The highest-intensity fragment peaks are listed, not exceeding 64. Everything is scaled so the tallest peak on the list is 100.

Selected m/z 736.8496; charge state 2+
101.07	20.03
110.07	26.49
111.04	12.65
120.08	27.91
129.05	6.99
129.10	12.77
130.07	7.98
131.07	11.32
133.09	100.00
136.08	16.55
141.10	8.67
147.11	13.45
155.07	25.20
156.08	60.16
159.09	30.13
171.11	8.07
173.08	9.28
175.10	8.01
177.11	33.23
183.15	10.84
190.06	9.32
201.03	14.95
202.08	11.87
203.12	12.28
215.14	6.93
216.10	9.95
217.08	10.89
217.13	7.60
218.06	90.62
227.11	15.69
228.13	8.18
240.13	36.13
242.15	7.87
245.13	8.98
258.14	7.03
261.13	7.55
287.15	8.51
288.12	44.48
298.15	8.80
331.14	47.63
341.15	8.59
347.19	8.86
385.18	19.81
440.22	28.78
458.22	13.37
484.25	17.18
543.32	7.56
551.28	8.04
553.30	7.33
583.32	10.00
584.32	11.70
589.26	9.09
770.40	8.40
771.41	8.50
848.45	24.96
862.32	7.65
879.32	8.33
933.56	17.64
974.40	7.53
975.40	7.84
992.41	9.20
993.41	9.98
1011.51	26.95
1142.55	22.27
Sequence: GC[+57.0215]IMYLPSGFAEK
How sure: very high, 99%
Modifications: carbamidomethylation on C2
Chemical formula: C66H101N15O19S2
Calculated monoisotopic mass: 1471.6840 Da
Intensity explained: 29%
Bond coverage: 7 of 12
What each peak is:
101.07	20.03 unknown
110.07	26.49 unknown
111.04	12.65 unknown
120.08	27.91 immonium F
129.05	6.99 unknown
129.10	12.77 y1-H2O
130.07	7.98 unknown
131.07	11.32 unknown
133.09	100.00 unknown
136.08	16.55 immonium Y
141.10	8.67 unknown
147.11	13.45 y1
155.07	25.20 unknown
156.08	60.16 unknown
159.09	30.13 unknown
171.11	8.07 unknown
173.08	9.28 unknown
175.10	8.01 unknown
177.11	33.23 unknown
183.15	10.84 unknown
190.06	9.32 a2
201.03	14.95 unknown
202.08	11.87 unknown
203.12	12.28 unknown
215.14	6.93 unknown
216.10	9.95 unknown
217.08	10.89 unknown
217.13	7.60 unknown
218.06	90.62 b2
227.11	15.69 unknown
228.13	8.18 unknown
240.13	36.13 unknown
242.15	7.87 unknown
245.13	8.98 unknown
258.14	7.03 y2-H2O
261.13	7.55 unknown
287.15	8.51 unknown
288.12	44.48 unknown
298.15	8.80 unknown
331.14	47.63 b3
341.15	8.59 unknown
347.19	8.86 y3
385.18	19.81 unknown
440.22	28.78 unknown
458.22	13.37 unknown
484.25	17.18 unknown
543.32	7.56 unknown
551.28	8.04 y5
553.30	7.33 unknown
583.32	10.00 unknown
584.32	11.70 unknown
589.26	9.09 internal PSGFAE
770.40	8.40 unknown
771.41	8.50 unknown
848.45	24.96 y8
862.32	7.65 unknown
879.32	8.33 unknown
933.56	17.64 unknown
974.40	7.53 unknown
975.40	7.84 unknown
992.41	9.20 unknown
993.41	9.98 unknown
1011.51	26.95 y9
1142.55	22.27 y10

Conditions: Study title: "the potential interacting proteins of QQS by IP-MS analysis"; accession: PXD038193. The sample originates from Arabidopsis thaliana. Recorded for this sample: material: anthers; time: flower stage 12-15; genotype: QQS overexpression (35S:QQS-Flag); extract: anti-FLAG immunoprecipitation. Enzyme: trypsin. MS instrument: LTQ | fragmentation: HCD.